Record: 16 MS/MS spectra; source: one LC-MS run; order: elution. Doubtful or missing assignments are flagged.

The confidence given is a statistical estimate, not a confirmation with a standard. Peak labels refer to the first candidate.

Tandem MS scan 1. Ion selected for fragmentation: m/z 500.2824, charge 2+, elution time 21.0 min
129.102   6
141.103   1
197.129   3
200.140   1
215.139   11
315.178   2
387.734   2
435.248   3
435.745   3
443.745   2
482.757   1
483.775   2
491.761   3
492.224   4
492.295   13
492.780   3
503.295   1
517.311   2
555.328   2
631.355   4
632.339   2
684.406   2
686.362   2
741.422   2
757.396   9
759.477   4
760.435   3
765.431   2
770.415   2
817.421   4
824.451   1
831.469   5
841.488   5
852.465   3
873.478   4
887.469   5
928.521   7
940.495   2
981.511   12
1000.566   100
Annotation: 928.521 y9, 831.469 y8, 760.435 y7, 632.339 y6, 517.311 y5, 141.103 a2
Suggested sequence: APAKDARASL
Probability: 90%
Other contenders: none close
Mass error: -0.6 ppm
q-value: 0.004
From protein: Triple functional domain protein (TRIO, O75962)
Location: 2432-2441
Species: Homo sapiens

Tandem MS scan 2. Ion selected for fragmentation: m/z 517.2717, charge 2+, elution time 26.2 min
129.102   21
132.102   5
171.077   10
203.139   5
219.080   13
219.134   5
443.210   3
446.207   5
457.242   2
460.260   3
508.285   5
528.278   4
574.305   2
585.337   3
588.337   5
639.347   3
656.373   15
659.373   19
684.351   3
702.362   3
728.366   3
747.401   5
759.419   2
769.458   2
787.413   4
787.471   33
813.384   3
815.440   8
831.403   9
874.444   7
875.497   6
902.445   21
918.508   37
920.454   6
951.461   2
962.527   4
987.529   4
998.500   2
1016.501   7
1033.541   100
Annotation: 1033.541 precursor, 918.508 y8, 787.471 y7, 902.445 b8, 659.373 y6, 219.080 a2, 831.403 b7, 874.444 a8, 203.139 y2, 446.207 b4, 132.102 y1, 588.337 y5, 702.362 b6, 684.351 b6-H2O, 443.210 y4-NH3, 457.242 AKQE internal, 574.305 b5, 769.458 y7-H2O
Suggested sequence: DMKAKQEAL
Probability: 99%
Other contenders: none close
Mass error: +1.4 ppm
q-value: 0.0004
From protein: Protein FAM50A (FAM50A, Q14320)
Location: 72-80
Species: Homo sapiens
Apparently also in the isolation window: ASKERSGVSL (2+), giving 219.134 y2, 747.401 y7, 815.440 b8, 875.497 y8, 962.527 y9

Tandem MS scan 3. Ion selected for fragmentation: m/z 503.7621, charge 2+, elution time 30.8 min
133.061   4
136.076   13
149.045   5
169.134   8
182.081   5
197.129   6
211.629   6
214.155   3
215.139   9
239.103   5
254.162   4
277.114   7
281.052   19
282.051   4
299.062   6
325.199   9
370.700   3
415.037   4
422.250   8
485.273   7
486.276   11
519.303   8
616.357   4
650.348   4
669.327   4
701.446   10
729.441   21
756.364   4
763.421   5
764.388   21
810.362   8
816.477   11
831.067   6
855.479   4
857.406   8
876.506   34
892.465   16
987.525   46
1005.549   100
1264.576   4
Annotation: 764.388 y7, 215.139 a2, 857.406 b8-H2O, 756.364 b7-H2O, 650.348 y6, 669.327 b6-H2O
Suggested sequence: ELNSRSSTL
Probability: 90%
Other contenders: none close
Mass error: +0.6 ppm
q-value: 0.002
From protein: T-box transcription factor TBX3 (TBX3, O15119)
Location: 691-699
Species: Homo sapiens

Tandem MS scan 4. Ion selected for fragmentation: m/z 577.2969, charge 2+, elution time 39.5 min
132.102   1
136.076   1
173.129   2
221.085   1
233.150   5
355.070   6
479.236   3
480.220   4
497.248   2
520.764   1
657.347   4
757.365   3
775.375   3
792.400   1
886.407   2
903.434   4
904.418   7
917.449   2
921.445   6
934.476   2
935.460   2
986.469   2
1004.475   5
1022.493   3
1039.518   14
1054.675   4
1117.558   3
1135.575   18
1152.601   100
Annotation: 904.418 b8-NH3, 921.445 b8, 233.150 y2, 1004.475 b9-H2O, 903.434 b8-H2O, 657.347 y6, 480.220 b4-NH3, 1022.493 b9, 479.236 b4-H2O, 775.375 b7-NH3, 497.248 b4, 792.400 b7, 132.102 y1
Suggested sequence: QPRDPPTETL
Probability: 90%
Other contenders: none close
Mass error: +1.5 ppm
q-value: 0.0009
From protein: FK506-binding protein-like (FKBPL, Q9UIM3)
Location: 38-47
Species: Homo sapiens

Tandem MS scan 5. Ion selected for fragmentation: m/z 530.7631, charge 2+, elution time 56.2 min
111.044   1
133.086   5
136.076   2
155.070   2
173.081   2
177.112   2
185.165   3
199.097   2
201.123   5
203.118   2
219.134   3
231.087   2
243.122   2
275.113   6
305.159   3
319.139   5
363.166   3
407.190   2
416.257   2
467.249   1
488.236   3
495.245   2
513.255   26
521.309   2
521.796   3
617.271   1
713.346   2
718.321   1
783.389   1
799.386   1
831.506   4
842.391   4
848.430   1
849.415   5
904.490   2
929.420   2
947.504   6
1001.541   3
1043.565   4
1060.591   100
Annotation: 201.123 y2-H2O, 842.391 b7, 219.134 y2, 488.236 b4, 929.420 b8, 713.346 b6
Suggested sequence: KPMMPQESL
Probability: 90%
Other contenders: none close
Mass error: +2.2 ppm
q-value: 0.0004
From protein: Protein PRRC2B (PRRC2B, Q5JSZ5)
Location: 706-714
Species: Homo sapiens

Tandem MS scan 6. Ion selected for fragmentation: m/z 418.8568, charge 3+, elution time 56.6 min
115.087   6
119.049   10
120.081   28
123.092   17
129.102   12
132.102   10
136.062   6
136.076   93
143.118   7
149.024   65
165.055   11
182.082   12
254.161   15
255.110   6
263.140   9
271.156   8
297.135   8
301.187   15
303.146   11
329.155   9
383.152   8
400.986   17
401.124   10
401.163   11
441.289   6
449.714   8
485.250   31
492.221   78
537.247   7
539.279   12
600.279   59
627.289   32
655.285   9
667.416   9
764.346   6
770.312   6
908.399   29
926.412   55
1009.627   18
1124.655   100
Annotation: 136.076 Y immonium, 492.221 b4, 600.279 y4, 926.412 b7, 627.289 a5, 485.250 y3, 908.399 b7-H2O, 120.081 F immonium, 182.082 y1, 303.146 b2-NH3, 329.155 RGD internal, 655.285 b5, 537.247 b8^2+, 770.312 b6
Suggested sequence: YRGDYDRFY
Probability: 99%
Other contenders: none close
Mass error: +1.6 ppm
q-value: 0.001
From protein: Heterogeneous nuclear ribonucleoprotein U-like protein 2 (HNRNPUL2, Q1KMD3)
Location: 694-702
Species: Homo sapiens

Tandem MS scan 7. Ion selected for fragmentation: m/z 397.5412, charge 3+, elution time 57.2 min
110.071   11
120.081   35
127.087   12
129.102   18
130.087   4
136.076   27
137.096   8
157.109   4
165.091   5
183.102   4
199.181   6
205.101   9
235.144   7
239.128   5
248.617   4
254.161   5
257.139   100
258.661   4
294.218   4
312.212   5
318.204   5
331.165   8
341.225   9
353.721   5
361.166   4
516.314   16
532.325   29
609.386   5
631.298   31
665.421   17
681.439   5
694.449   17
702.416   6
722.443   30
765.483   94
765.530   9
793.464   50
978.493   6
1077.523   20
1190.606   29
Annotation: 120.081 F immonium, 532.325 y4, 1190.606 precursor, 136.076 Y immonium, 110.071 H immonium, 205.101 b3^2+, 248.617 b4^2+
Suggested sequence: HRDSYPRFL
Probability: 90%
Other contenders: none close
Mass error: +2.1 ppm
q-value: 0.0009
From protein: Regulator of G-protein signaling 19 (RGS19, P49795)
Location: 189-197
Species: Homo sapiens

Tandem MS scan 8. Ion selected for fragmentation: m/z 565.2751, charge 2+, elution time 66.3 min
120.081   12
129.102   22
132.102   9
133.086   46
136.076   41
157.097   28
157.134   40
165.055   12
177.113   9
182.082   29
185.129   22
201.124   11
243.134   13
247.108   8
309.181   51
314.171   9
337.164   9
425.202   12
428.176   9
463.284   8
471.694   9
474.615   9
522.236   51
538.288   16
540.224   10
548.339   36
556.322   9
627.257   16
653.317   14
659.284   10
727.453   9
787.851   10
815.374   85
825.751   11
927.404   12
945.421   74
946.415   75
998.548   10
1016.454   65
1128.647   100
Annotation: 945.421 y7, 1016.454 y8, 136.076 Y immonium, 157.134 a2, 182.082 y1, 185.129 b2, 538.288 y4, 653.317 y5, 425.202 y3, 927.404 y7-H2O, 314.171 b3
Suggested sequence: LAEYDLDKY
Probability: 99%
Other contenders: none close
Mass error: +1.5 ppm
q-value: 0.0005
From protein: Periodic tryptophan protein 1 homolog (PWP1, Q13610)
Location: 92-100
Species: Homo sapiens

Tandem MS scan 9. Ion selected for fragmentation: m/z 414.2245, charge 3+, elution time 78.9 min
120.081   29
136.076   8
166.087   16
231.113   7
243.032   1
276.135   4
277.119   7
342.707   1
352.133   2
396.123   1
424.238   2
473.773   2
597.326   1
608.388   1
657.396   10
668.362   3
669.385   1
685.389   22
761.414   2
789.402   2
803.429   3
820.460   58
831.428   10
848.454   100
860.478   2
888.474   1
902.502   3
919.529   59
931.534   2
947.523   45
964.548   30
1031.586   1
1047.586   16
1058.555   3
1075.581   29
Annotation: 848.454 b7, 919.529 a8, 820.460 a7, 947.523 b8, 120.081 F immonium, 1075.581 b9, 685.389 b6, 166.087 y1, 1047.586 a9, 657.396 a6, 831.428 b7-NH3, 136.076 Y immonium, 277.119 y2-NH3, 276.135 y2-H2O, 1058.555 b9-NH3, 668.362 b6-NH3, 597.326 b5-NH3
Suggested sequence: RPRGFAYVQF
Probability: 90%
Other contenders: none close
Mass error: +0.3 ppm
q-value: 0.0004

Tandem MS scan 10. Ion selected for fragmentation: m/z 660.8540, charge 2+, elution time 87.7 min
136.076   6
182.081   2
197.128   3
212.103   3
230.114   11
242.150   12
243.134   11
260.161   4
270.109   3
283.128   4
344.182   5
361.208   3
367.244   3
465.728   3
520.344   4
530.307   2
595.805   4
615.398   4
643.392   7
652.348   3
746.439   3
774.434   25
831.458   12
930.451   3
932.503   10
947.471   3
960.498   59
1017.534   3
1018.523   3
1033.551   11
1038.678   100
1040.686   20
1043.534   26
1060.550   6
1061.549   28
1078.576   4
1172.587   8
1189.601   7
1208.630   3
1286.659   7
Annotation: 960.498 b8, 1061.549 b9, 1043.534 b9-H2O, 774.434 b6, 242.150 y2-H2O, 831.458 b7, 243.134 y2-NH3, 230.114 TQ internal, 1033.551 a9, 932.503 a8, 1172.587 b10-NH3, 643.392 b5, 1189.601 b10, 136.076 Y immonium, 344.182 y3-NH3, 595.805 y10-NH3^2+, 260.161 y2, 615.398 a5, 746.439 a6, 361.208 y3, 367.244 b3, 212.103 TQ-H2O internal, 530.307 b4
Suggested sequence: LPRYLMGETQL
Probability: 99%
Other contenders: none close
Mass error: +2.0 ppm
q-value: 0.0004
From protein: rRNA-processing protein UTP23 homolog (UTP23, Q9BRU9)
Location: 49-59
Species: Homo sapiens

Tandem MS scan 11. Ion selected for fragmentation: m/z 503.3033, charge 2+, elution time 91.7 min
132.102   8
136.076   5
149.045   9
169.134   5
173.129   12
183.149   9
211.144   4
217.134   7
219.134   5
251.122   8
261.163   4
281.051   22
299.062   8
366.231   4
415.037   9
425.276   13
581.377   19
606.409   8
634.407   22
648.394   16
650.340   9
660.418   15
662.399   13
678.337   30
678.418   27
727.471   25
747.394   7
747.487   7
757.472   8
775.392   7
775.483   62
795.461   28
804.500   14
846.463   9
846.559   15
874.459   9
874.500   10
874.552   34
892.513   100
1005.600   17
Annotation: 892.513 y8, 795.461 y7, 1005.600 precursor, 648.394 y6, 874.500 b8, 183.149 a2, 132.102 y1, 219.134 y2, 211.144 b2
Suggested sequence: LPFTKSLSL
Probability: 99%
Other contenders: none close
Mass error: +1.4 ppm
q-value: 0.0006
From protein: Protein GPR107 (GPR107, Q5VW38)
Location: 301-309
Species: Homo sapiens

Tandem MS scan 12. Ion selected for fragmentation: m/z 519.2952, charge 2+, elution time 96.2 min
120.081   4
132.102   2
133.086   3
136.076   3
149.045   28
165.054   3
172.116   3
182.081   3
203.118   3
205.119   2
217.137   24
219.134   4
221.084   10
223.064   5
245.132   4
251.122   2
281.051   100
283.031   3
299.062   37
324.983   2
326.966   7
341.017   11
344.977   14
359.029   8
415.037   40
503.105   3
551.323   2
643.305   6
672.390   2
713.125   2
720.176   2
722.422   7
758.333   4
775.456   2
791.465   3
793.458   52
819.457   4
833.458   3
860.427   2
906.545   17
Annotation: 793.458 y7, 217.137 a2, 906.545 y8, 722.422 y6, 120.081 F immonium, 219.134 y2, 819.457 b7, 245.132 b2, 791.465 a7, 672.390 b6, 132.102 y1
Suggested sequence: MLATRVFSL
Probability: 99%
Other contenders: none close
Mass error: +1.8 ppm
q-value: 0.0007
From protein: Cytochrome c oxidase subunit 4 isoform 1, mitochondrial (COX4I1, P13073)
Location: 1-9
Species: Homo sapiens

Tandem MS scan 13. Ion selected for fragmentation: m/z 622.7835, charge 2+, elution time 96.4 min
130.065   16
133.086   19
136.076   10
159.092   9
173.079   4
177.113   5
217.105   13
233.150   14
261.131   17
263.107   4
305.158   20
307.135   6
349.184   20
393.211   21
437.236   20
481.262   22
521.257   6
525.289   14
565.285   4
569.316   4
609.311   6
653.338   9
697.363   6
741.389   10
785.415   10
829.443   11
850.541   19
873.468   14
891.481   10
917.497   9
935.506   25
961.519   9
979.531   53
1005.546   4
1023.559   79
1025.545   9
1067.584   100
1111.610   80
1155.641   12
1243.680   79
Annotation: 233.150 y2, 136.076 Y immonium, 159.092 W immonium
Suggested sequence: QYYNQEWTL
Probability: 60%
Other contenders: none close

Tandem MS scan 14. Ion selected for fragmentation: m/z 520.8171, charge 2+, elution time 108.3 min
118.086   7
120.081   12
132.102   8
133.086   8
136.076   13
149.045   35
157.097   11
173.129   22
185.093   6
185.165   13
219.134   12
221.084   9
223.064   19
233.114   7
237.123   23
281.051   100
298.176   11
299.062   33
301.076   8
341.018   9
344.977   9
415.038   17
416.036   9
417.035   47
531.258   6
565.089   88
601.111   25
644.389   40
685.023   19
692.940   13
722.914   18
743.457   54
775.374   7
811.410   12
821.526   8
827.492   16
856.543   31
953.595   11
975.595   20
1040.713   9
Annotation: 743.457 y6, 644.389 y5, 856.543 y7, 298.176 b3, 157.097 a2, 953.595 y8, 132.102 y1, 185.093 b2
Suggested sequence: SPLVGRLWL
Probability: 99%
Other contenders: none close
Mass error: +1.7 ppm
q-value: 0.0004
From protein: Gap junction delta-3 protein (GJD3, Q8N144)
Location: 18-26
Species: Homo sapiens

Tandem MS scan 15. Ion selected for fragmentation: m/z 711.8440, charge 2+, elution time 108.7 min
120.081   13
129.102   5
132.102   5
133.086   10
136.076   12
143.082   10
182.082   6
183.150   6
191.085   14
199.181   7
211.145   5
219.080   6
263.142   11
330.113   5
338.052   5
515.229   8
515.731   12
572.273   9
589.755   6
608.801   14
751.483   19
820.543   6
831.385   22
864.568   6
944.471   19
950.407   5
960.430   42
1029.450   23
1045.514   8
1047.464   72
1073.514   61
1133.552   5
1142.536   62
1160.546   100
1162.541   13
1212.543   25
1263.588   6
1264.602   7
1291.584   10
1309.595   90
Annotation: 1160.546 b10, 1309.595 y11, 1142.536 b10-H2O, 1073.514 b9, 1212.543 y10, 831.385 b7, 944.471 b8, 191.085 SM-CO internal, 263.142 y2, 1291.584 b11, 1045.514 a9, 1264.602 a11 isotope, 1263.588 a11, 219.080 SM internal, 183.150 a2, 132.102 y1, 211.145 b2
Suggested sequence: IPMDRSMLESML
Probability: 99%
Other contenders: none close
Mass error: +1.2 ppm
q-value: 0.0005
From protein: Zinc finger MYM-type protein 3 (ZMYM3, Q14202)
Location: 1337-1348
Species: Homo sapiens

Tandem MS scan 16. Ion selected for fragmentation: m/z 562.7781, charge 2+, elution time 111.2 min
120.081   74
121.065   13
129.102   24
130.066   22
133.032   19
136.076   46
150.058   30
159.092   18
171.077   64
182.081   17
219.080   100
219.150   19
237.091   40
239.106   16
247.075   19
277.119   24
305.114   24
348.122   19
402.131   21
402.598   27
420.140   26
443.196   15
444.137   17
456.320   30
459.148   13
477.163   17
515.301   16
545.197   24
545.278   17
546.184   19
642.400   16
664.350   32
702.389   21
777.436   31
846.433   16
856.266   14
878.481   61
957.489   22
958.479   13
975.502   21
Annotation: 219.080 a2, 878.481 y7, 237.091 y2, 664.350 y5, 777.436 y6, 456.320 TLKI internal, 150.058 y1, 957.489 b8-H2O, 702.389 b6, 975.502 b8, 247.075 b2, 348.122 b3, 159.092 W immonium, 515.301 KIWS internal, 443.196 b4-H2O, 958.479 b8-NH3
Suggested sequence: DMTLKIWSM
Probability: 99%
Other contenders: none close
Mass error: +0.9 ppm
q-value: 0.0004

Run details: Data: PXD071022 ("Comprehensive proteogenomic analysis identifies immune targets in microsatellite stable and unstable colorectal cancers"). Taxon: Homo sapiens. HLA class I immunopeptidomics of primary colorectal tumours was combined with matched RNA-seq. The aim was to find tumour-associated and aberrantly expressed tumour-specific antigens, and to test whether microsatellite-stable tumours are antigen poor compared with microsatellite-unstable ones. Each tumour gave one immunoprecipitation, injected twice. Experimental condition: material: primary tumor tissue (colon); clinical group: colorectal adenocarcinoma; extract: HLA class I peptides (W6/32 immunoprecipitation). The experiment did not involve protease digestion of the sample. Data acquired on Orbitrap Ascend.